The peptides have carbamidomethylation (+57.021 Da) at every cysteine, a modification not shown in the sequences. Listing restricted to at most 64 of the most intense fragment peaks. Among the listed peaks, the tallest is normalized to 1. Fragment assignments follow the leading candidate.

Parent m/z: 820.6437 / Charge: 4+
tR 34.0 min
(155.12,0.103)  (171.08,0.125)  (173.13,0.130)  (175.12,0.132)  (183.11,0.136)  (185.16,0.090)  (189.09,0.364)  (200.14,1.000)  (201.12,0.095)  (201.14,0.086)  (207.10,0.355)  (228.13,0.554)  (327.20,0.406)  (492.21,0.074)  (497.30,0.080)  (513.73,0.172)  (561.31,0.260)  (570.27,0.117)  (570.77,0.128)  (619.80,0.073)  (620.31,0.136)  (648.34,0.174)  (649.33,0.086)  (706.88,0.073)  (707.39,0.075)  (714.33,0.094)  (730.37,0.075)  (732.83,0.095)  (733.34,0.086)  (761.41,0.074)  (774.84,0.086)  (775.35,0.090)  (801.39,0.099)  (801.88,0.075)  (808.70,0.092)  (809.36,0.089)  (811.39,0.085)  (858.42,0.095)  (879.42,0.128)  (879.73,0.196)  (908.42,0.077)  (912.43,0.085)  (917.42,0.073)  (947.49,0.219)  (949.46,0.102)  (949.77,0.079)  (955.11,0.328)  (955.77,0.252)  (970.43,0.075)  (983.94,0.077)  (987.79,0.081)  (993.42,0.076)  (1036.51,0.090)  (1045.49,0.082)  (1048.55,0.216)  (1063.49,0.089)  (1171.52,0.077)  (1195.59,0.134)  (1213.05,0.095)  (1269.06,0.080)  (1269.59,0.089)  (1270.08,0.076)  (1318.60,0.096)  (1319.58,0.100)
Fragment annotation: y2 (207.10) | y9 (1045.49) | y12++ (732.83) | y15++ (908.42) | b2 (228.13) | b3 (327.20) | b14++ (801.39) | b18++ (1036.51) | b24+++ (955.11) | y2-H2O (189.09) | y11-H2O (1318.60) | y11-NH3 (1319.58) | y13-NH3++ (774.84) | a2 (200.14) | int IS-CO (173.13) | int IS-H2O (183.11) | int IS (201.12) | a2 isotope (201.14)
Ranking:
* NIVITEHEVAQDDHLTQQYNEDRNPIST 90%
Modifications: none
Molecular formula: C138H215N41O52
Calculated monoisotopic mass: 3278.5440 Da
Matched intensity: 45%
Bonds covered: 9 of 27
Source protein: Semenogelin-2 (SEMG2, Q02383)
Residues: 555-582
Observed mass: 3278.546 Da
Peptide ends: one end was not made by the enzyme
Residues the ladder does not order: N1-I2, I4-D13, L15-T16, N20-N24, P25-I26, S27-T28

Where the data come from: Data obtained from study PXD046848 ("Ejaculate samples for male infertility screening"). Source species: Homo sapiens. Conditions of this sample: material: whole ejaculate; clinical group: healthy normozoospermic fertile. Peptides were generated by digestion with trypsin. Instrument: Q Exactive HF.